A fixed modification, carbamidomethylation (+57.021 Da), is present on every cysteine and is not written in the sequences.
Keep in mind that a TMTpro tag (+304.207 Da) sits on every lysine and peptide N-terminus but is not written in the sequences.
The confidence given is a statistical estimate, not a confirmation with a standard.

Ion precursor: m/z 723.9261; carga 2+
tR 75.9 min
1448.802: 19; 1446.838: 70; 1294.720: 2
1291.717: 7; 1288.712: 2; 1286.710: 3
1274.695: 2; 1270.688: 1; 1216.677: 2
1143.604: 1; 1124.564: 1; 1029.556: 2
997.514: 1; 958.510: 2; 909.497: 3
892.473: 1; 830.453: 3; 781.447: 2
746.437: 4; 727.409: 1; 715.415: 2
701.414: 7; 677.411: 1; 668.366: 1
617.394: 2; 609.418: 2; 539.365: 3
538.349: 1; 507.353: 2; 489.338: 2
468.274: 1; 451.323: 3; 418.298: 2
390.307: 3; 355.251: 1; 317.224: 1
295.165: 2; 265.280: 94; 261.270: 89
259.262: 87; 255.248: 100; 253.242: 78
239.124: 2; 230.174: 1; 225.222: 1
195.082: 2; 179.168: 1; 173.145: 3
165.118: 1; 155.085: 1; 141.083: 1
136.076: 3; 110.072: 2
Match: LAQEYSK (90%)
PTMs: only the fixed ones; Calculated mass: 1445.8375 Da; Precursor error: +0.1 ppm; From protein: Protein phosphatase 1 regulatory subunit 21 (Ppp1r21, A0A9J7JSV8); Protein's organism: Cricetulus griseus; Stretches of unproven order: none
Peak annotations: immonium Y = 136.076, a1 = 390.307, b1 = 418.298, y1 = 451.323, b2 = 489.338, y2 = 538.349, b3 = 617.394, y3 = 701.414, prec-NH3++ = 715.415, b4 = 746.437, y4 = 830.453, b5-NH3 = 892.473, b5 = 909.497, y5 = 958.510, y6 = 1029.556, prec = 1446.838

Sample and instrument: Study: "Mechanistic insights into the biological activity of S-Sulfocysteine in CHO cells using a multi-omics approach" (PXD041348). The material is from Cricetulus griseus. Sample conditions: run type: fraction series; strain: CHO-K1 GS; material: cells; extract: tryptic peptides, high pH reversed-phase fraction; fraction: fraction 3. The digest was prepared with trypsin. Acquisition was done on timsTOF Pro.